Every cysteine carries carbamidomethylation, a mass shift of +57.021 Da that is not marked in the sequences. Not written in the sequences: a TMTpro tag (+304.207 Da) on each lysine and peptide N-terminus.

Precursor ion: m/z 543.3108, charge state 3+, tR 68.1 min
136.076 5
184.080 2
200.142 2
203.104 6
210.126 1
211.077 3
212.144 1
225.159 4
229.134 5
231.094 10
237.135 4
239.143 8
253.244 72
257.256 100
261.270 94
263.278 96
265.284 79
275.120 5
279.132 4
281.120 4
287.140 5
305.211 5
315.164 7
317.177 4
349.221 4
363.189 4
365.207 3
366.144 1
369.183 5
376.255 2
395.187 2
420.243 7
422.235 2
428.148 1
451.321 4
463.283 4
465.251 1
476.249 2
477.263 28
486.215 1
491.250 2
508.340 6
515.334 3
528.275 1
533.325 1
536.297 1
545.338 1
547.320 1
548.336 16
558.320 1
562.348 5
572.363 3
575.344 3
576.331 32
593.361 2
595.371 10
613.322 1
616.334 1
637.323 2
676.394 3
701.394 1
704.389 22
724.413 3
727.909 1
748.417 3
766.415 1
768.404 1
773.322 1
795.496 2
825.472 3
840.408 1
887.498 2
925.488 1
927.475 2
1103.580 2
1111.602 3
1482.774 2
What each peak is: y(1) +K = 451.321; y(2) +G = 508.340; y(3) +S = 595.371; y(4) +E = 724.413; y(5) +T = 825.472; b(1) +D = 420.243; b(2) +G = 477.263; b(3) +V = 576.331; b(4) +Q = 704.389; b(3)-18 = 558.320; a(3) = 548.336; a(4) = 676.394
Possible identities:
- DGVQVTESGK | confident
Elemental formula: C57[13C]14H120N14[15N]4O24
Calculated mass: 1626.9074 Da
Error: +1.9 ppm
Explained intensity: 18%
Source protein: Peroxidasin (Pxdn, G3HBI1)
Species: Cricetulus griseus
Precursor neutral mass: 1626.911 Da
Order not fixed by the main ion series: none

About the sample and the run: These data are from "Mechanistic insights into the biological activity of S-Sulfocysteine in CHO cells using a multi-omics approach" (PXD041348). Sample source (organism): Cricetulus griseus. The peptides result from digestion with trypsin. The peptides were measured on timsTOF Pro.